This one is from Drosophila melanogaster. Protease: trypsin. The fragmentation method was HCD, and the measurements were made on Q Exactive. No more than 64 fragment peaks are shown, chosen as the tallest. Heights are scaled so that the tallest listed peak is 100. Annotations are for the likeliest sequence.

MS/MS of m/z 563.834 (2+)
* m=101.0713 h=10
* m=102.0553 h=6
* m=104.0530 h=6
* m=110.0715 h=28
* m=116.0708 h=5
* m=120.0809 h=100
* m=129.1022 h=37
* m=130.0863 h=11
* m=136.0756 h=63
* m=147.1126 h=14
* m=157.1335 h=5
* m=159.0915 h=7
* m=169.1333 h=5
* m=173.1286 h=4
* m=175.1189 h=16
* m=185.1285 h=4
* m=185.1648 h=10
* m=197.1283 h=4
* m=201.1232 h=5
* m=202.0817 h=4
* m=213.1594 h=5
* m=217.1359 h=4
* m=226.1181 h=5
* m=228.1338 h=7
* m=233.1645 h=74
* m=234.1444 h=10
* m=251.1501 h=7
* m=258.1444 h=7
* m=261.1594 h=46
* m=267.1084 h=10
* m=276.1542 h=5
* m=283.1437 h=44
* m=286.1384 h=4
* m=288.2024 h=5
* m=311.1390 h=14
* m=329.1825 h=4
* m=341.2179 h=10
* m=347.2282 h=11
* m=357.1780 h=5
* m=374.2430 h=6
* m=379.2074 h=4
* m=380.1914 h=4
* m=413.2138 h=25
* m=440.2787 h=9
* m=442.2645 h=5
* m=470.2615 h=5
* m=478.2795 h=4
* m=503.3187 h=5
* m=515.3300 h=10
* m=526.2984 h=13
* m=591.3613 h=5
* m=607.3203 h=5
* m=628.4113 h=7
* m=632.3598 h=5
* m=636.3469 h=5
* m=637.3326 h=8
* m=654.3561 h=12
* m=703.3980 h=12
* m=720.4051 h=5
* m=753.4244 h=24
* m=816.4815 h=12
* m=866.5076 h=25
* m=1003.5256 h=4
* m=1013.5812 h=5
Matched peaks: 147.1126 y1 +K; 276.1542 y2 +E; 413.2138 y3 +H; 526.2984 y4 +L; 654.3561 y5 +Q; 753.4244 y6 +V; 866.5076 y7 +L; 1013.5812 y8 +F; 261.1594 b2 +LF; 374.2430 b3 +L; 129.1022 y1-H2O; 130.0863 y1-NH3; 258.1444 y2-H2O; 636.3469 y5-H2O; 637.3326 y5-NH3; 233.1645 a2; 185.1648 LV-CO internal; 213.1594 LV internal; 228.1338 VQ internal; 251.1501 LH internal; 267.1084 HE internal; 341.2179 LVQ internal; 379.2074 QLH internal; 380.1914 LHE internal; 478.2795 VQLH internal; 101.0713 Imm-Q; 102.0553 Imm-E; 110.0715 Imm-H; 120.0809 Imm-F
Proposed peptides:
1) LFLVQLHEK [secure]
Mods: none
Elemental formula: C54H87N13O13
Intensity explained: 62%
Cleavages seen: 8 of 8
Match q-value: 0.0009
Protein: Cleavage and polyadenylation specificity factor subunit 5 (Cpsf5, Q0E8G6)
Neutral mass: 1125.653 Da
Order taken from the database: none